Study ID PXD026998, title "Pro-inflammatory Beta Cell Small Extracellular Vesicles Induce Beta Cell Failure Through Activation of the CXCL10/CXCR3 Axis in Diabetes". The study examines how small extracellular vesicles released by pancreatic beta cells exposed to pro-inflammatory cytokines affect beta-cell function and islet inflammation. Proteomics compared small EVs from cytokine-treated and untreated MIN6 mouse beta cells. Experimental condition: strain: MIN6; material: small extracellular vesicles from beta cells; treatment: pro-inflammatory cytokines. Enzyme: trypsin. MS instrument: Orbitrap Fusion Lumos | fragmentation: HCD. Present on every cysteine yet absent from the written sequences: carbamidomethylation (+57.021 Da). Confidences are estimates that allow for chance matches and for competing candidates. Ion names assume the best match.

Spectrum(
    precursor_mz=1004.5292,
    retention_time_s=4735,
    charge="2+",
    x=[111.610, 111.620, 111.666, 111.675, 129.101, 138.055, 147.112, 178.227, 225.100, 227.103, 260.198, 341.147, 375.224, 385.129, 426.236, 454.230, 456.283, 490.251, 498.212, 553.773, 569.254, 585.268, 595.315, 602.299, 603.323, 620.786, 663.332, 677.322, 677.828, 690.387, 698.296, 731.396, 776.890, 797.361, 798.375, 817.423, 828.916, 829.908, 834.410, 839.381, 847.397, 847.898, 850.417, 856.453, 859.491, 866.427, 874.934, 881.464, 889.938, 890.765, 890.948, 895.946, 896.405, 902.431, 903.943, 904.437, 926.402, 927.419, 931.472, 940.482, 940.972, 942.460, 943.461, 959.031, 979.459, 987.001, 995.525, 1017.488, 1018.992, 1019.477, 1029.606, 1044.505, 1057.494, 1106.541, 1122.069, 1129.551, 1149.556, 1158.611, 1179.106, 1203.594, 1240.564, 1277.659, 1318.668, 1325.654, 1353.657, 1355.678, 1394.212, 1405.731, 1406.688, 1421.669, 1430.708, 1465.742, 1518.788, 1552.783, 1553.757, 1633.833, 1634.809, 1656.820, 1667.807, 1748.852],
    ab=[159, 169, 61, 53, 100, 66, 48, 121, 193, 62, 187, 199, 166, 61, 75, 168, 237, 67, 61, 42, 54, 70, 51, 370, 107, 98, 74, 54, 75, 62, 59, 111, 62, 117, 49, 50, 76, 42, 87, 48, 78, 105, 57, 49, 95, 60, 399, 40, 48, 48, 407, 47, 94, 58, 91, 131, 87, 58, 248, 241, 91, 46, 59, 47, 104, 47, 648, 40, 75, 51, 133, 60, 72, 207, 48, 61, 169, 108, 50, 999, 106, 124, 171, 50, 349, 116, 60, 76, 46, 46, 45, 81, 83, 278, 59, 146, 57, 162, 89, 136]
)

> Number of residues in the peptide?
17 amino acid residues.

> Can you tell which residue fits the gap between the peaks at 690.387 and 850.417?
With a residue mass of 160.031, cysteine (C) with carbamidomethylation matches the gap of 160.030.

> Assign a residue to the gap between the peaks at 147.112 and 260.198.
Taking the difference yields 113.086, in agreement with leucine or isoleucine (L/I), residue mass 113.084.

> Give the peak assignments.
995.525 [parent-H2O++]; 890.948 [y15++]; 874.934 [b15++]; 1552.783 [y13+]; 931.472 [b16++]; 940.482 [y16++]; 456.283 [b4+]; 260.198 [y2+]; 1318.668 [y11+]; 1149.556 [b10+]; 375.224 [y3+]; 1633.833 [b14+]; 1748.852 [b15+]; 1029.606 [y9+]; 1277.659 [b11+]; 731.396 [y6+]; 979.459 [b8+]; 129.101 [y1-H2O+]; 859.491 [y7+]; 1667.807 [y14+]; 834.410 [y14++]; 1518.788 [b13+]; 1465.742 [y12+]; 1405.731 [b12+]; 490.251 [y4+]; 690.387 [b6+]; 776.890 [y13++]; 866.427 [b15-NH3++]; 850.417 [b7+]; 817.423 [b14++]; 147.112 [y1+]

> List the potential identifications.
{"KVLDSFCEGLKQLDDLK": "99%"}